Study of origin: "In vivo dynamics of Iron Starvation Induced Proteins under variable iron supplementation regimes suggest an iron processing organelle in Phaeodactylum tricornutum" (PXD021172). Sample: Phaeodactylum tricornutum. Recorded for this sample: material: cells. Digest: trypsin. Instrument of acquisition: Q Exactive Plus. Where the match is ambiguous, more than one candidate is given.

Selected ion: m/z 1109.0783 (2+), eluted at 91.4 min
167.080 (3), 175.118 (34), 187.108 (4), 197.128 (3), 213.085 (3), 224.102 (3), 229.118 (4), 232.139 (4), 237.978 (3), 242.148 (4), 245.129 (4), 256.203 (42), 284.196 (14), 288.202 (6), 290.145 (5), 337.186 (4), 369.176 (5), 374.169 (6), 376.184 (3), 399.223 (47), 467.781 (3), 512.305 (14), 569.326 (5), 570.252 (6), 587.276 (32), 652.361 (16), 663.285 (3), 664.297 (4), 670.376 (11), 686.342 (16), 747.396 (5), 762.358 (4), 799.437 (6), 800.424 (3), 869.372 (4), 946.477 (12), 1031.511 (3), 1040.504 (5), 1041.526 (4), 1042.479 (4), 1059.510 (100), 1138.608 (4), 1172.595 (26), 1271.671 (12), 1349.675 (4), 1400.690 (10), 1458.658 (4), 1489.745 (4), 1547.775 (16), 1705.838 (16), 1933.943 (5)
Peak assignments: 175.118 [y1], 197.128 [int(VP)], 229.118 [int(ID)], 245.129 [int(PF)], 256.203 [a2], 284.196 [b2], 290.145 [y2], 374.169 [int(PFE)], 376.184 [int(FEV)], 399.223 [b3], 512.305 [b4], 569.326 [b5], 570.252 [y5-NH3], 587.276 [y5], 652.361 [b6-H2O], 670.376 [b6], 686.342 [y6], 799.437 [b7-H2O], 946.477 [b8], 1042.479 [y9-NH3], 1059.510 [y9], 1172.595 [y10], 1271.671 [y11], 1400.690 [y12], 1547.775 [y13], 1705.838 [y15], 1933.943 [y17]
Candidate peptides: {"(cam)-LIDLGTFEVIPFEVPAEDR": "moderate, 70%"}
Observed mass: 2216.142 Da